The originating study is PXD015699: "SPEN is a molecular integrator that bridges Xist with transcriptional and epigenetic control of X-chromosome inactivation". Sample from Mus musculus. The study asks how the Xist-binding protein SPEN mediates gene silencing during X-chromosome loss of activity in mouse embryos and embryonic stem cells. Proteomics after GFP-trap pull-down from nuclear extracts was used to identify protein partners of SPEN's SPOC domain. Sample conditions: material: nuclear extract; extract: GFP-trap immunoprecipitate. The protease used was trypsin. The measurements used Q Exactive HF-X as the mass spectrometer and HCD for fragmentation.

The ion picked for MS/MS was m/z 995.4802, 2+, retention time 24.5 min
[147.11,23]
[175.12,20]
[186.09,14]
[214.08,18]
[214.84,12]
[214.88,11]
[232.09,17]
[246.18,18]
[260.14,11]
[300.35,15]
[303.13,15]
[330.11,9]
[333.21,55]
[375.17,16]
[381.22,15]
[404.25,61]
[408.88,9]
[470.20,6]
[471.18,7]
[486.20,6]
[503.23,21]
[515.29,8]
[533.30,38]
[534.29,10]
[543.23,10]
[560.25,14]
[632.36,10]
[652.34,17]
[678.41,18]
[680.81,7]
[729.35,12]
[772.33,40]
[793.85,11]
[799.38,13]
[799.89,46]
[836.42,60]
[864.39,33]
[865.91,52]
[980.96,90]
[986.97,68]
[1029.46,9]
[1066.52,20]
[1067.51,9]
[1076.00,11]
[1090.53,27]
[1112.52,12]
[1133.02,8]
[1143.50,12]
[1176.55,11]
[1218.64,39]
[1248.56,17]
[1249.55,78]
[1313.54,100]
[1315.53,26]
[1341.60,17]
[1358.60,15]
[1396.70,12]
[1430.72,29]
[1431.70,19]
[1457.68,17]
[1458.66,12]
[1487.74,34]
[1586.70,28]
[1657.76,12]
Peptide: MKDQGPDKENSGAVEASVK
P(correct): 99%
Competing matches: none found
Elemental formula: C81H136N24O32S
Mass error: -0.7 ppm
Cleavages seen: 14 of 18
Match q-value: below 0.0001
Protein match: Protein virilizer homolog (Virma, A2AIV2)
Protein's organism: Mus musculus
Observed mass: 1988.946 Da
Order not shown by the fragments: M1-K2, P6-D7, S11-A13
Fragment annotation: 147.11 = y1; 186.09 = internal QG; 246.18 = y2; 260.14 = b2; 333.21 = y3; 375.17 = b3; 404.25 = y4; 486.20 = b4-NH3; 503.23 = b4; 515.29 = y5-H2O; 533.30 = y5; 543.23 = b5-NH3; 560.25 = b5; 632.36 = y6; 729.35 = b14++; 772.33 = b7; 793.85 = b15++; 799.38 = y16-H2O++; 799.89 = y16-NH3++; 864.39 = b17-NH3++; 865.91 = y17++; 986.97 = precursor-NH3++; 1029.46 = b9; 1090.53 = y11; 1143.50 = b10; 1218.64 = y12; 1341.60 = b13-NH3; 1358.60 = b13; 1430.72 = y14; 1457.68 = b14; 1487.74 = y15; 1586.70 = b15; 1657.76 = b16